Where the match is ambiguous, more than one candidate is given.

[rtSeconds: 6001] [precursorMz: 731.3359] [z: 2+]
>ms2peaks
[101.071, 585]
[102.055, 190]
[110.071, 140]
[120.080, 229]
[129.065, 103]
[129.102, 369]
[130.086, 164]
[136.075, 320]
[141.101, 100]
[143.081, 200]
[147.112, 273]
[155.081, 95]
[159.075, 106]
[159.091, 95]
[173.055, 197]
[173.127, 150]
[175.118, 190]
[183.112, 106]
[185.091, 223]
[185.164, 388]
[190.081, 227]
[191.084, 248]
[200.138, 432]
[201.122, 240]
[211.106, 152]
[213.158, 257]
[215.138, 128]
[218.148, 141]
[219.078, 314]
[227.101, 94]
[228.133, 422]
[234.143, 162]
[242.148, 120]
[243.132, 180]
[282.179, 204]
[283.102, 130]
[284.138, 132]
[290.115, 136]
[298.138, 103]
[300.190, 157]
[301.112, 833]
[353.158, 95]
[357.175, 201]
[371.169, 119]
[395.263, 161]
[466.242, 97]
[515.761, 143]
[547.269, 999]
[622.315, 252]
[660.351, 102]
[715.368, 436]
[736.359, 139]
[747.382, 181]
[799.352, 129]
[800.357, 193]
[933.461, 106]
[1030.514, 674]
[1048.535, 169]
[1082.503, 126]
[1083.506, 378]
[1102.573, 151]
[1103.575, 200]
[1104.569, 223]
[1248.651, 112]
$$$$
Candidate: DGQMPWSIPSESK, 0.99
Formula: C63H96N16O22S
Precursor error: -2.3 ppm
Cleavages seen: 9 of 12
From protein: dihydrofolate reductase (zgc:153031, A0A671TSE5)
Position in protein: 28-40
Precursor neutral mass: 1460.657 Da
Fragment annotation:
101.071 immonium Q
102.055 immonium E
129.102 y1-H2O
130.086 y1-NH3
147.112 y1
159.091 immonium W
173.055 b2
234.143 y2
283.102 b3-H2O
301.112 b3
353.158 int(PWS-H2O)
371.169 int(PWS)
515.761 y9 2+
547.269 y5
660.351 y6
747.382 y7
933.461 y8
1030.514 y9

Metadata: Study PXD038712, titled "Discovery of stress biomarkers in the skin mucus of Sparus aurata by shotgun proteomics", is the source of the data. Source species: Sparus aurata. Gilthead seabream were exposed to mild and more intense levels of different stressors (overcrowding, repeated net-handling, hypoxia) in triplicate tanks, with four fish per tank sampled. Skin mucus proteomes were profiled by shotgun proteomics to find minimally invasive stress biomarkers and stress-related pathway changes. Recorded for this sample: material: skin mucus; treatment: hypoxia. Digested with trypsin. Instrument: Q Exactive.